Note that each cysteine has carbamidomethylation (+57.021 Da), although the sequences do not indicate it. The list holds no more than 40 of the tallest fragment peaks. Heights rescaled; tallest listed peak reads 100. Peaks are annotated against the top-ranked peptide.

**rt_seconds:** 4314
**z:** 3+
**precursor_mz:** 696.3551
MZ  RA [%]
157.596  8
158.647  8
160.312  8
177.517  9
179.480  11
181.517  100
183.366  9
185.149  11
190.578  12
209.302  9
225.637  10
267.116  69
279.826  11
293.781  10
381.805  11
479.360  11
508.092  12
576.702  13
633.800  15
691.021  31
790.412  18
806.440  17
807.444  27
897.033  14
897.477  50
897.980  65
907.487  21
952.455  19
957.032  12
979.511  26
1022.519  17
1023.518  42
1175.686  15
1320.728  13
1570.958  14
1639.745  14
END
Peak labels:
- y7, 806.440
- y8 +T, 907.487
- y9 +D, 1022.519
- b7, 952.455
- a2, 267.116
Peptide: MYTIKEWIDTGNFEVLK
Match probability: 0.90
Theoretical neutral mass: 2086.0445 Da
Mass error: -0.5 ppm
Bonds covered: 4 of 16
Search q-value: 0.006
Taxon: Chlamydomonas reinhardtii
Measured neutral mass: 2086.043 Da
Stretches of unproven order: M1-W7, G11-K17

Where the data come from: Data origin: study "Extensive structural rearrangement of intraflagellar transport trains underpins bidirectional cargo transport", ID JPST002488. Biological source: Chlamydomonas reinhardtii. Sample conditions: strain: CC-4422 (dhc1b-3, mt+); genotype: dhc1b-3 temperature-sensitive dynein-2 heavy chain mutant; material: cilia; treatment: 34 °C for 10 hours, in situ DSSO cross-linking; medium: Tris-acetate-phosphate (TAP); extract: DSSO cross-linked peptides, size exclusion chromatography fraction; fraction: SEC C4. The protein sample was treated with trypsin for digestion. Tandem mass spectra were obtained on Orbitrap Eclipse.